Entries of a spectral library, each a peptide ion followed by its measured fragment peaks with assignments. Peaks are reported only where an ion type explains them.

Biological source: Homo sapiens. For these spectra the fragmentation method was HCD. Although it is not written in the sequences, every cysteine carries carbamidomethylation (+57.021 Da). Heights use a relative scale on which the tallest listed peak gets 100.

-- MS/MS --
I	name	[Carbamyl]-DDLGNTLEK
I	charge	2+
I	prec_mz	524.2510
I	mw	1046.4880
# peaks
- 102.055 : 5 = E immonium
- 129.102 : 17 = y1-H2O
- 130.086 : 15 = y1-NH3
- 131.045 : 42 = a1
- 147.113 : 20 = y1
- 159.040 : 72 = b1
- 172.072 : 7 = internal-GN
- 187.144 : 3 = internal-TL-CO
- 197.128 : 2 = internal-TL-H2O
- 201.123 : 16 = internal-DL-CO
- 215.139 : 8 = internal-TL
- 216.098 : 6 = internal-NT
- 229.117 : 2 = internal-DL
- 243.134 : 2 = internal-LE
- 255.108 : 17 = internal-GNT-H2O
- 256.056 : 7 = b2-H2O
- 258.145 : 20 = y2-H2O
- 273.119 : 27 = internal-GNT
- 274.066 : 33 = b2
- 276.155 : 22 = y2
- 329.182 : 2 = internal-NTL
- 344.180 : 2 = internal-TLE
- 386.203 : 9 = internal-LGNT
- 389.239 : 12 = y3
- 490.287 : 11 = y4
- 515.246 : 5 = parent-H2O^2
- 604.331 : 8 = y5
- 643.343 : 5 = y6-H2O
- 644.329 : 7 = y6-NH3
- 661.351 : 100 = y6
- 774.435 : 21 = y7
- 889.461 : 11 = y8
Estimated confidence: 99%